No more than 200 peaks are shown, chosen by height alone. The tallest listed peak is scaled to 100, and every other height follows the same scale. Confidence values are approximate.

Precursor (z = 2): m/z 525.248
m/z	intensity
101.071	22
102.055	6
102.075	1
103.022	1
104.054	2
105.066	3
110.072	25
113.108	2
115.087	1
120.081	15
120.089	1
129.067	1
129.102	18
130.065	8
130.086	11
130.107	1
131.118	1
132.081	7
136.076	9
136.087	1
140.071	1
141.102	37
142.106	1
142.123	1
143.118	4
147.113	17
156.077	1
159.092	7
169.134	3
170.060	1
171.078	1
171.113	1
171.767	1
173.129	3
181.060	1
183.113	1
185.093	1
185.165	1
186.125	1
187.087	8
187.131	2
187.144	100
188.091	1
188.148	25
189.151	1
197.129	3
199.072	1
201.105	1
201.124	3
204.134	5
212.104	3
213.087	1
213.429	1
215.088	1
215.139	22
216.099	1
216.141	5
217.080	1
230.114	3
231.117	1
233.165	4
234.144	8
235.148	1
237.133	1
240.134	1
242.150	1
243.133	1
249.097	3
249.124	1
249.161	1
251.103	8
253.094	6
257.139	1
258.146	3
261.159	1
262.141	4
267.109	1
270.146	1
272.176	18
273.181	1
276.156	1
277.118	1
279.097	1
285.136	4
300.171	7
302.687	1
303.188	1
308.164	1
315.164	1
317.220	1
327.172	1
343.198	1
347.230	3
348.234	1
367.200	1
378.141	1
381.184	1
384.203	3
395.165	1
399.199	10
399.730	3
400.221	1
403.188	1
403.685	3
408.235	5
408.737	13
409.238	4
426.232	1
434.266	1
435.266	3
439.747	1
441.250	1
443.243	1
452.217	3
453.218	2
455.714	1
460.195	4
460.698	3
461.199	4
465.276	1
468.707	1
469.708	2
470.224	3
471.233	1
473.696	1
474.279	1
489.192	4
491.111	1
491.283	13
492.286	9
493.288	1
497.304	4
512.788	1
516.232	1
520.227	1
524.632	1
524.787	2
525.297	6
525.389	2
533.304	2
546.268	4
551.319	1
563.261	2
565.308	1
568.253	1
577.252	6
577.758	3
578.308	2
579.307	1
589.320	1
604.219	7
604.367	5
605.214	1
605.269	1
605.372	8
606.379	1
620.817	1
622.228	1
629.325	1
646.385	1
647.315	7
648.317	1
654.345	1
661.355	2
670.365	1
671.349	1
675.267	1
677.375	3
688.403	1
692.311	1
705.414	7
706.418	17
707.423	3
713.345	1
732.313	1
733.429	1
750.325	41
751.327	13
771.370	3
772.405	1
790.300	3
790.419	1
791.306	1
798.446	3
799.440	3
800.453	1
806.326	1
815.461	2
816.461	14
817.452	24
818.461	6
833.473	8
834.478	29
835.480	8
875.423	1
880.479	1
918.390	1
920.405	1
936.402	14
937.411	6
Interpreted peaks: 750.325 y6; 110.072 imm(H); 129.102 y1-H2O; 272.176 a2; 147.113 y1; 120.081 imm(F); 936.402 y7; 751.327 y6+i; 130.086 y1-NH3; 399.199 y3; 159.092 imm(W); 647.315 y5; 300.171 b2; 937.411 y7+i; 546.268 y4; 460.195 y7-NH3(2+); 489.192 int CTFH; 262.141 y2; 460.698 y7-NH3(2+)+i; 732.313 y6-H2O; 648.317 y5+i; 468.707 y7(2+); 918.390 y7-H2O; 273.181 a2+i; 381.184 y3-H2O; 130.107 y1-H2O+i
Hits: {"LWCTFHDK": "99%"}
Modifications: none
Theoretical neutral mass: 1048.4800 Da
Bonds covered: 7 of 7
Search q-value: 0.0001
From protein: Aldo-keto reductase family 1 member B1 (Akr1b1, P45376)
Residues: 79-86
Organism: Mus musculus
Neutral mass: 1048.481 Da
Order not shown by the fragments: none
Further peaks fit a co-eluting peptide: TIQTLGSLSK/2 at m/z 524.31, with 215.139 b2; 234.144 y2; 343.198 b3; 347.230 y3; 491.283 y5; 604.367 y6; 705.414 y7; 833.473 y8

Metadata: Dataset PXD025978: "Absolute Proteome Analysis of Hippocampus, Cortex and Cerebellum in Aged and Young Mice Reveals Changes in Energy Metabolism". The analysed material came from Mus musculus. Sample conditions: strain: C57BL/10J; extract: SDS lysate, MED FASP LysC and trypsin digest. Proteolytic enzyme: trypsin. Spectra were recorded on Q Exactive HF using HCD fragmentation.